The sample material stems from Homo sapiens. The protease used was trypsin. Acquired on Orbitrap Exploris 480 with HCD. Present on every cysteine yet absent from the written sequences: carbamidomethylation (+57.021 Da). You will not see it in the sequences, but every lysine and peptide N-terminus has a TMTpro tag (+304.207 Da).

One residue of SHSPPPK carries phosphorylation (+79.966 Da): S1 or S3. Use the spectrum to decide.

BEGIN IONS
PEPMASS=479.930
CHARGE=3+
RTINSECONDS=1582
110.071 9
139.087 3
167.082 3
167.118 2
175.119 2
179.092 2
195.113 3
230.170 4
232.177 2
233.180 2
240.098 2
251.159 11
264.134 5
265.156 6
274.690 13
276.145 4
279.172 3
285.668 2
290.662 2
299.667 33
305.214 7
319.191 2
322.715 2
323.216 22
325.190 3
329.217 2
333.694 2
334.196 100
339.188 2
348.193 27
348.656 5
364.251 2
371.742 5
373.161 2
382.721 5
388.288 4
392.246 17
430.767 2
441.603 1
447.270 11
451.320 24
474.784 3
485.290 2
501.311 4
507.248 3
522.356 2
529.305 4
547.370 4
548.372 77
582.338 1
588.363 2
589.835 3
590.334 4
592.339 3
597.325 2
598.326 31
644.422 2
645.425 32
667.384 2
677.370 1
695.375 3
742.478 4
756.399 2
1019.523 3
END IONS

Compatible with b2++ at 265.156, b1+ at 392.246 and b2+ at 529.305: S3. Not compatible: S1. The modification is on S3: SHS[Phospho]PPPK.

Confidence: 99%
Annotation:
110.071 imm(H)
167.118 internal PP-CO
195.113 internal PP
265.156 b2++
274.690 y2++
299.667 b3-H3PO4++
305.214 intact tag
323.216 y3++
348.193 b4-H3PO4++
348.656 b3++
364.251 a1+
371.742 y4++
392.246 b1+
447.270 prec-H3PO4+++
451.320 y1+
474.784 y6-H3PO4++
501.311 a2+
529.305 b2+
548.372 y2+
598.326 b3-H3PO4+
645.425 y3+
695.375 b4-H3PO4+
742.478 y4+